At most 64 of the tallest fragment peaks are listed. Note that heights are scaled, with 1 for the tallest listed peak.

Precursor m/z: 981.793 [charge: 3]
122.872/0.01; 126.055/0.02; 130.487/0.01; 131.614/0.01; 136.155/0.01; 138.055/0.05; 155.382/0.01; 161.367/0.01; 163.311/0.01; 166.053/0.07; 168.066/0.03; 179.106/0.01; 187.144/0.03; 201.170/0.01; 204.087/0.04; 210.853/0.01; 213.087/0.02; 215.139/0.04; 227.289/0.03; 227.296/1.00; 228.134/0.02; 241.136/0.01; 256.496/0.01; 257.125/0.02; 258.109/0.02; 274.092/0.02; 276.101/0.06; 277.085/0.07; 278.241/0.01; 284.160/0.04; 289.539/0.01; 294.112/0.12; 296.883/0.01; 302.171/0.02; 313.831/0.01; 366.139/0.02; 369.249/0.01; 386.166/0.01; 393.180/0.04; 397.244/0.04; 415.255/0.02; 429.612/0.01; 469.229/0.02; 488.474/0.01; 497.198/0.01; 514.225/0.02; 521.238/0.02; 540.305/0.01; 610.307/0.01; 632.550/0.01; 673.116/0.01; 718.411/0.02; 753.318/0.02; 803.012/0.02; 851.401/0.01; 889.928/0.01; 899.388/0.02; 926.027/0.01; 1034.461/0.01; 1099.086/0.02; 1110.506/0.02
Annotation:
- y_1 +M(ox), 166.053
- y_2 +Q, 294.112
- y_3 +V, 393.180
- y_4 +Q, 521.238
- y_8, 1034.461
- b_2 +TL, 215.139
- b_3 +S, 302.171
- b_4 +L, 415.255
- y_2-18, 276.101
- y_2-17, 277.085
- b_3-18, 284.160
- b_4-18, 397.244
- a_2, 187.144
- int EQQ, 386.166
- int PELE, 469.229
- int EQQQ, 514.225
Top candidate: TLSLPELEQQQEQQQEQQQEQVQM(ox), fairly confident
Mods: oxidation on M24
Explained intensity: 27%
Cleavages seen: 8 of 23
Precursor neutral mass: 2942.357 Da
Specificity: one end was not made by the enzyme
Order not fixed by the main ion series: T1-L2, P5-E16, Q17-E20

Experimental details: Sample source (organism): Homo sapiens. Digestion was done with trypsin. Recorded with HCD fragmentation (instrument: Orbitrap Exploris 480).